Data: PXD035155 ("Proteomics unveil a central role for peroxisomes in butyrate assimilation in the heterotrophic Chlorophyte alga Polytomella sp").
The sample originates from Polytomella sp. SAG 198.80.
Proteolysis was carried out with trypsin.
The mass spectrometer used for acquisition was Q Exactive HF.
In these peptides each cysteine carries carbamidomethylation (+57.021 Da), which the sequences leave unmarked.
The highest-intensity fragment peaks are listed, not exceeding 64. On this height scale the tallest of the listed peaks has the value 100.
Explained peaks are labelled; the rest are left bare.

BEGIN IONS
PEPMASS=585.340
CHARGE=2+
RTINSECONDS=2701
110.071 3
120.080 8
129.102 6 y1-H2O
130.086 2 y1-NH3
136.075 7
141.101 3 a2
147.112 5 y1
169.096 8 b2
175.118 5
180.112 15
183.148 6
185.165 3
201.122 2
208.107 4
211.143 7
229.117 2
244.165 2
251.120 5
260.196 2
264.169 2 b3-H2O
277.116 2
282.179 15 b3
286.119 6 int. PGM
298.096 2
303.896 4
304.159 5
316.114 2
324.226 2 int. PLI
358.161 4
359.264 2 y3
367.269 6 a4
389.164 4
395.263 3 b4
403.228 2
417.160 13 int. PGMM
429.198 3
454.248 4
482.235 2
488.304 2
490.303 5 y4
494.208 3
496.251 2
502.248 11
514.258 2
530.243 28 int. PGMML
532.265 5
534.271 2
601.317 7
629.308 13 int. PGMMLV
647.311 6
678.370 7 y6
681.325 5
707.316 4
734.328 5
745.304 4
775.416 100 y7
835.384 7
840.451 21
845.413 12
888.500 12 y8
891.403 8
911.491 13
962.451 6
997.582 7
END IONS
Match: APLIPGMMLVK
Reliability: 99%
Mods: none; Monoisotopic mass: 1168.6712 Da; Backbone bonds with an ion: 7 of 10; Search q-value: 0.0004; Observed mass: 1168.665 Da; Residues whose order the peaks leave open: A1-P2, G6-M7, L9-V10